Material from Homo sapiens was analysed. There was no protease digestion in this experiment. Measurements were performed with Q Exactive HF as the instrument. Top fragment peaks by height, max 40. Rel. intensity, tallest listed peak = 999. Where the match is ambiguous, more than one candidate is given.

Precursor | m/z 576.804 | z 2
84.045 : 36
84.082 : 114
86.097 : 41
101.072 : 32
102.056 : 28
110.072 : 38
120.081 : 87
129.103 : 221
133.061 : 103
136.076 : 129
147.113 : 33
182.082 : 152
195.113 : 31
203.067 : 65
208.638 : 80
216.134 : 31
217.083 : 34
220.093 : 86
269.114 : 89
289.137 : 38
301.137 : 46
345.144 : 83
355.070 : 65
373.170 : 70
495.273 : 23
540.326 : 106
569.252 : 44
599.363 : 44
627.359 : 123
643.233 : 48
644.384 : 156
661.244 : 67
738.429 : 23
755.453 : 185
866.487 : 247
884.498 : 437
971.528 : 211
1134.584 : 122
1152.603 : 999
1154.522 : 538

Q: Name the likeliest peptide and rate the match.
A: RVVANSKESY, 0.99

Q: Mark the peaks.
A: 84.05 = imm(E-H2O), 84.08 = imm(K-NH3), 102.06 = imm(E), 136.08 = imm(Y), 182.08 = y1+, 269.11 = y2+, 540.33 = b5+, 599.36 = a6+, 627.36 = b6+, 738.43 = b7-NH3+, 755.45 = b7+, 866.49 = b8-H2O+, 884.50 = b8+, 971.53 = b9+, 1152.60 = parent+

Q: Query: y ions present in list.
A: y1 and y2.

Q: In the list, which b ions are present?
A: b5, b6, b7, b8 and b9.